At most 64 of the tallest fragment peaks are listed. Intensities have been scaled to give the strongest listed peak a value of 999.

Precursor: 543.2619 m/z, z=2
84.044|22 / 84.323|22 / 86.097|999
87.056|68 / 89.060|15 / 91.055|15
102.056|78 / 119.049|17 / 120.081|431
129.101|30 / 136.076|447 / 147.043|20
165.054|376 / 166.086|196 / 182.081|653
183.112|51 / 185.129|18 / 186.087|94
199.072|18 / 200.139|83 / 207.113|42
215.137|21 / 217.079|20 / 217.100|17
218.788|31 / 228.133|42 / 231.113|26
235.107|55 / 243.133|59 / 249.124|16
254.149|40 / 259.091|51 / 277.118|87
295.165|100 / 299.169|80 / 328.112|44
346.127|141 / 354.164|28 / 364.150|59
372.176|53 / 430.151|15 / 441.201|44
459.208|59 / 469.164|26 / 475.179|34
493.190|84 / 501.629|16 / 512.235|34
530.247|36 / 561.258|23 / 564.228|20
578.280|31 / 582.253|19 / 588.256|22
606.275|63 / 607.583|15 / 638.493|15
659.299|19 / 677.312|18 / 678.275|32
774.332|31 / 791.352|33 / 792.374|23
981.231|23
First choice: FSEELANLY (firm, 99%)
Modified residues: none
Molecular formula: C50H72N10O17
Monoisotopic mass: 1084.5077 Da
Precursor error: +1.4 ppm
Cleavages seen: 7 of 8
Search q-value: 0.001
Protein match: Protein bicaudal D homolog 2 (BICD2, Q8TD16)
Location: 530-538
Species: Homo sapiens
Annotated peaks: {"y(1)": 182.081, "y(2)": 295.165, "b(2)": 235.107, "b(3)": 364.150, "b(4)": 493.190, "b(5)": 606.275, "b(6)": 677.312, "b(7)": 791.352, "b(2)-H2O": 217.100, "b(4)-H2O": 475.179, "b(6)-H2O": 659.299, "b(7)-NH3": 774.332, "a(2)": 207.113, "a(5)": 578.280, "internal LA": 185.129, "internal AN": 186.087, "internal NL-CO": 200.139, "internal EL-CO": 215.137, "internal NL": 228.133, "internal EL": 243.133, "internal EE": 259.091, "internal LAN": 299.169, "internal EEL-H2O": 354.164, "internal EEL": 372.176, "internal SEEL": 459.208, "immonium E-H2O": 84.044, "immonium L/I": 86.097, "immonium N": 87.056, "immonium E": 102.056, "immonium F": 120.081, "immonium Y": 136.076}

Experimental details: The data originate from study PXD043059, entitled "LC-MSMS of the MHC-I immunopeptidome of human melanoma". The sample comes from Homo sapiens. The sample: extract: MHC class I immunoprecipitated peptides. The peptides were analyzed without enzymatic digestion. Data were collected on orbitrap.